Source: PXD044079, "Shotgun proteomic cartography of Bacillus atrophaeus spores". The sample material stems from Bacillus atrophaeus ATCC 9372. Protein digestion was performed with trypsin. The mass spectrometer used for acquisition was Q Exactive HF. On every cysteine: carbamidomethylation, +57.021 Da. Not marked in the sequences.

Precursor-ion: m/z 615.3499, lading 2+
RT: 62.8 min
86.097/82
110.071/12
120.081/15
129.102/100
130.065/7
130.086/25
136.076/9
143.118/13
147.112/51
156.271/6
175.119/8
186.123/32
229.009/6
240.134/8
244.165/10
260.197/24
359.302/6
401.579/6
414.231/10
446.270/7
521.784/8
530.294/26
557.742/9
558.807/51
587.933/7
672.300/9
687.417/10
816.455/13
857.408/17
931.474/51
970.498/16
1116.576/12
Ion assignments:
147.112: y1 +K
260.197: y2 +I
687.417: y5 +QWL
816.455: y6 +E
931.474: y7 +D
530.294: y8^2+ +K
558.807: y9^2+ +G
414.231: b4
857.408: b7 +EQW
970.498: b8 +L
129.102: y1-H2O
130.086: y1-NH3
521.784: y8-NH3^2+
143.118: a2
186.123: int. GK
86.097: Imm-L/I
Proposed peptide: IGKDEQWLIK
Reliability: high
Other possibilities: nothing close
Mods: none; Formula: C57H92N14O16; Calculated mass: 1228.6816 Da; Precursor mass error: +3.0 ppm; Share of listed intensity explained: 80%; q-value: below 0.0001; Organism: Bacillus atrophaeus; Order not fixed by the main ion series: Q6-W7